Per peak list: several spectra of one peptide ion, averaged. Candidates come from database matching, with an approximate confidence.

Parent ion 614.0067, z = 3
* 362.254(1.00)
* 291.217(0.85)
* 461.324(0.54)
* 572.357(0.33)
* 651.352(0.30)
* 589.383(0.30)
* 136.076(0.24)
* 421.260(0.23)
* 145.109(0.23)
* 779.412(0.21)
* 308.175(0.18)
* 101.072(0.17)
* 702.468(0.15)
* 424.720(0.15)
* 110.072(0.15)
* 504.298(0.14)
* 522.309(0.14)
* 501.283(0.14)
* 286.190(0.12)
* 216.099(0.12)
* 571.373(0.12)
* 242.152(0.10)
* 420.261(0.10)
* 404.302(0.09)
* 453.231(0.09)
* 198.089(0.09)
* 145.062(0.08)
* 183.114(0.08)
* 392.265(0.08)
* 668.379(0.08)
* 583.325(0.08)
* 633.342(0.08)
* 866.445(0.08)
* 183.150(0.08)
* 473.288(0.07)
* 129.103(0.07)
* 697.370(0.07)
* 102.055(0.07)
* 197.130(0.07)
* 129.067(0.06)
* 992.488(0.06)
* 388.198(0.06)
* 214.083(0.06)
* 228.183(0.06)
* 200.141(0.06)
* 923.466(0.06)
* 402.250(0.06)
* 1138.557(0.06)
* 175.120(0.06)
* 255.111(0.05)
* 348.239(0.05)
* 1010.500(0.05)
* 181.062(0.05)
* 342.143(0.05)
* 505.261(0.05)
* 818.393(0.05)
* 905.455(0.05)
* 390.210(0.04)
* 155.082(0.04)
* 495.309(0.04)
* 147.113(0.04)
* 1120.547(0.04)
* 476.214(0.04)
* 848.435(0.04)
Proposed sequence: (itraq4)-YITEQSGSQIQVAK(itraq4) (0.99)
Molecular formula: C75[13C]6H134N20[15N]2O26; Matched intensity: 71%; Bond coverage: 13 of 13; Residues whose order the peaks leave open: none
Fragment assignments: Q immonium (101.072); E immonium (102.055); Y immonium (136.076); int. SG (145.062); whole tag (145.109); int. QS-H2O (198.089); int. QS (216.099); int. QI (242.152); y1 (291.217); b1 (308.175); y2 (362.254); b2 (421.260); y3 (461.324); b3-H2O (504.298); b3 (522.309); y4-H2O (571.373); y4-NH3 (572.357); y4 (589.383); b4-H2O (633.342); b4 (651.352); y5 (702.468); b5 (779.412); b6-H2O (848.435); b6 (866.445); b7-H2O (905.455); b7 (923.466); b8-H2O (992.488); b8 (1010.500); b9-H2O (1120.547); b9 (1138.557)

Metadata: Organism of origin: Plasmodium falciparum. The data were collected using HCD fragmentation.